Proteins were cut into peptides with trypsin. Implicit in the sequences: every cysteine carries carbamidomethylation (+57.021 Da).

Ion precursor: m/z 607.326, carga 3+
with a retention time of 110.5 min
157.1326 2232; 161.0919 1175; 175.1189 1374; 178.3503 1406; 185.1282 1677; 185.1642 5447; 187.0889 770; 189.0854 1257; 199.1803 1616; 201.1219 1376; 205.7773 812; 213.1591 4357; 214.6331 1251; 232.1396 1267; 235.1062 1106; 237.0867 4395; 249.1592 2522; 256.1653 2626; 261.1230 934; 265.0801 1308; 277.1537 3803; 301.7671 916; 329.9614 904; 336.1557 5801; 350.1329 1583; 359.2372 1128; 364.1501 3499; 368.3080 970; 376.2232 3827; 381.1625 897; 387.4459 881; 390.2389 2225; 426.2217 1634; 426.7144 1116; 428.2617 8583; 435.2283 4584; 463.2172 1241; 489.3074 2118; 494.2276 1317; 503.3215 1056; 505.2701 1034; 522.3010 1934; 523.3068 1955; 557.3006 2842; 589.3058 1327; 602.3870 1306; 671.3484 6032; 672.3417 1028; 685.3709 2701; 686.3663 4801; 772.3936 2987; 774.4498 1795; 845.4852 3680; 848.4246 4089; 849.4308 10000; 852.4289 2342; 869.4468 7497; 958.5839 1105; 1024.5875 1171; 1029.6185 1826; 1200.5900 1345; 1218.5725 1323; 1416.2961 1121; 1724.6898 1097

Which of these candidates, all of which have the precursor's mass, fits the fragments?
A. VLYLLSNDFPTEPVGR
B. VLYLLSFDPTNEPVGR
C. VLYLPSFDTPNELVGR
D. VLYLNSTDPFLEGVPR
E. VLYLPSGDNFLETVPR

Answer: B, VLYLLSFDPTNEPVGR. b and y ions matched in the spectrum: 10 for A, 14 for B, 5 for C, 7 for D and 4 for E.

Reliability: 0.99
Peak annotations:
* 175.12 = y1
* 232.14 = y2
* 428.26 = y4
* 214.63 = y4^2
* 557.30 = y5
* 671.35 = y6
* 772.39 = y7
* 869.45 = y8
* 435.23 = y8^2
* 1218.57 = y11
* 213.16 = b2
* 376.22 = b3
* 489.31 = b4
* 602.39 = b5
* 852.43 = y8-NH3
* 426.22 = y8-H2O^2
* 426.71 = y8-NH3^2
* 185.16 = a2
* 350.13 = SFD internal
* 390.24 = LYL internal
* 463.22 = LSFD internal
* 503.32 = LYLL internal